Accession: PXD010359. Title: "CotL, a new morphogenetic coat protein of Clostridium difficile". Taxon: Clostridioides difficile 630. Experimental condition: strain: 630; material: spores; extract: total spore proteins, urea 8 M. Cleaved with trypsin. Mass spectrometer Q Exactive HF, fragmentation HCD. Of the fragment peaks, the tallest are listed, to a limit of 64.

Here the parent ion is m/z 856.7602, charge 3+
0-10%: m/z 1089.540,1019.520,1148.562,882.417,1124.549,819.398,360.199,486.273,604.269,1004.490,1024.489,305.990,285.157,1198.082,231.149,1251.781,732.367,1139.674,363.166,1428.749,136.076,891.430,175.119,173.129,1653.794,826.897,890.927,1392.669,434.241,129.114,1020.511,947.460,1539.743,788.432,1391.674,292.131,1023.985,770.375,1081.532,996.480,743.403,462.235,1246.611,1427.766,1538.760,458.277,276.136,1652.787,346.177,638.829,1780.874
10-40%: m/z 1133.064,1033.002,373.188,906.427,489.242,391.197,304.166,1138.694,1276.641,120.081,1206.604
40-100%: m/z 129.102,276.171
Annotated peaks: 175.12: y1+ +R | 360.20: y3+ +GQ | 489.24: y4+ +E | 604.27: y5+ +D | 732.37: y6+ +K | 819.40: y7+ +S | 906.43: y8+ +S | 1019.52: y9+ +I | 1148.56: y10+ +E | 1276.64: y11+ +K | 638.83: y11++ | 1391.67: y12+ +D | 1538.76: y13+ +F | 1652.79: y14+ +N | 826.90: y14++ | 890.93: y15++ +Q | 947.46: y16++ +I | 1004.49: y17++ +N | 1033.00: y18++ +G | 1089.54: y19++ +I | 1133.06: y20++ +S | 1206.60: y21++ +F | 304.17: b2+ +[Carbamidomethyl]-VF | 391.20: b3+ +S | 788.43: b7+ | 882.42: y15-NH3++ | 1023.99: y18-H2O++ | 1024.49: y18-NH3++ | 1198.08: y21-NH3++ | 373.19: b3-H2O+ | 486.27: b4-H2O+ | 1124.55: b20-H2O++ | 129.10: a1+ | 276.17: a2+ | 285.16: int IGN | 120.08: imm(F) | 129.11: imm(R) | 891.43: y15++ M+1 | 1392.67: y12+ M+1
Potential peptides:
1. [Carbamidomethyl]-VFSIGNIQNFDKEISSKDEGQR 85%
Modified residues: carbamidomethylation on the N-terminus | Molecular formula: C110H174N32O39 | Theoretical neutral mass: 2567.2616 Da | Precursor error: -1.1 ppm | Source protein: Oxidoreductase (CD630_16230, Q186H7) | Location: 776-797 | Species: Clostridioides difficile | Precursor neutral mass: 2567.259 Da | Order not shown by the fragments: G20-Q21